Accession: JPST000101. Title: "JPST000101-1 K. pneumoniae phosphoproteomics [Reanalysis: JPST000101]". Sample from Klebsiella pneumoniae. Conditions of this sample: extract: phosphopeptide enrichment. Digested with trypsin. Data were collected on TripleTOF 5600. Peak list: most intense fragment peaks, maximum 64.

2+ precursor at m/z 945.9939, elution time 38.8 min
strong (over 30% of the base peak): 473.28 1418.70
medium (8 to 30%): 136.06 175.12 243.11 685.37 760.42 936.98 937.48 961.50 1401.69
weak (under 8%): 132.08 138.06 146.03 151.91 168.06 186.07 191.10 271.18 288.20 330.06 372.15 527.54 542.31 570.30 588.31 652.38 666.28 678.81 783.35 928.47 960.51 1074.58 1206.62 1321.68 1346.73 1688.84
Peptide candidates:
1) NQESELVIHRPN[+0.9840]GQIR (99%)
Modifications: deamidation on N12
Formula: C79H131N27O27
Monoisotopic mass: 1889.9708 Da
Precursor mass error: +1.3 ppm
Explained intensity: 80%
Bonds covered: 8 of 15
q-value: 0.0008
Precursor neutral mass: 1889.973 Da
Peak labels: 175.12 -> y1, 288.20 -> y2, 473.28 -> y4, 588.31 -> y5, 685.37 -> y6, 652.38 -> y11^2+, 760.42 -> y13^2+, 243.11 -> b2, 372.15 -> b3, 1206.62 -> b10, 1418.70 -> b12, 271.18 -> y2-NH3, 961.50 -> y8-NH3, 1074.58 -> y9-NH3, 783.35 -> b7-NH3, 1401.69 -> b12-NH3, 936.98 -> prec-H2O^2+, 937.48 -> prec-NH3^2+